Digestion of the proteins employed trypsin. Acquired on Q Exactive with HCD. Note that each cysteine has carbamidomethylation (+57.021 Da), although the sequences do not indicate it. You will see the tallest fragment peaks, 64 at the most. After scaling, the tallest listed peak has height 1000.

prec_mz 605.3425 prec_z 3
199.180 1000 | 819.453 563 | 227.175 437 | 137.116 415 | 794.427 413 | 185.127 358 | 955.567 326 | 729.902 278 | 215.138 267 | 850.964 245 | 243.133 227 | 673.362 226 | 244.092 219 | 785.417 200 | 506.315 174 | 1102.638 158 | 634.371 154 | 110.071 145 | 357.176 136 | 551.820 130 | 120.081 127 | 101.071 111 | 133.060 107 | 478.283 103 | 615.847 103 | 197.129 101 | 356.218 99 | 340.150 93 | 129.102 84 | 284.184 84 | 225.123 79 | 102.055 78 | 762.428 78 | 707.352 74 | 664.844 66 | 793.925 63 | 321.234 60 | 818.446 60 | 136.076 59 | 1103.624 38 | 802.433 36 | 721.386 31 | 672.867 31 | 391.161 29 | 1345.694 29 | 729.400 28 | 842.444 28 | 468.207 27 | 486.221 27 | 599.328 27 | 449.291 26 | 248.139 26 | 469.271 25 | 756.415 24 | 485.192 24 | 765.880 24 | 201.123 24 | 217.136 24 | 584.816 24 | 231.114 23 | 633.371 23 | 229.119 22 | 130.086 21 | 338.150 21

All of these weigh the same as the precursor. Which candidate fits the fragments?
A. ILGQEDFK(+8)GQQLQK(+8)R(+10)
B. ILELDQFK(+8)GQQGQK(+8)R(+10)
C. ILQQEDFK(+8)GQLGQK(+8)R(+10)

ILELDQFK(+8)GQQGQK(+8)R(+10), candidate B.

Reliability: 99%
Peak annotations:
ion	m/z
immonium Q	101.07
immonium E	102.06
immonium F	120.08
y1	185.13
a2	199.18
internal LD-CO	201.12
internal LE-CO	215.14
internal LE-H2O	225.12
b2	227.18
internal LD	229.12
internal LE	243.13
internal DQ	244.09
internal FK(+8)	284.18
y2	321.23
b3	356.22
internal LDQ	357.18
internal DQF	391.16
y3	449.29
y8^2	478.28
internal ELDQ	486.22
y4	506.32
y9^2	551.82
prec-H2O^3	599.33
y10^2	615.85
y5	634.37
y11-NH3^2	664.84
y11^2	673.36
y12-NH3^2	721.39
y12^2	729.90
y6	762.43
y13-H2O^2	785.42
y13^2	794.43
y7-NH3	802.43
y7	819.45
y14^2	850.96
y8	955.57
y9	1102.64
y11	1345.69